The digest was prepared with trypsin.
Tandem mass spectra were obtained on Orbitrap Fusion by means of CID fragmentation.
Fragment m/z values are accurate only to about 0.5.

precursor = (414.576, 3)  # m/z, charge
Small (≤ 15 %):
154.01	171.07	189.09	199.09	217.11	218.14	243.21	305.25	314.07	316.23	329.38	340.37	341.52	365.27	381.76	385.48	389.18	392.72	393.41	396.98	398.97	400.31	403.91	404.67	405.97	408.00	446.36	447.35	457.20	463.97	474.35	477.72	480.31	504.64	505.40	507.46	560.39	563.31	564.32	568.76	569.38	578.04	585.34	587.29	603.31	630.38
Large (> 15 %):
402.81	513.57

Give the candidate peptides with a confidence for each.
- SEVRLPNGTIR [very strong, 99%]

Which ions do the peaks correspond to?
189.09: a2
217.11: b2
329.38: y6(2+)
398.97: b7(2+)
446.36: y4
447.35: y4 isotope
463.97: y8(2+)
504.64: y9-H2O(2+) or y9-NH3(2+)
513.57: y9(2+)
578.04: y10(2+)
585.34: b5

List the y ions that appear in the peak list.
y4, y6, y8, y9 and y10.

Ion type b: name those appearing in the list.
b2, b5 and b7.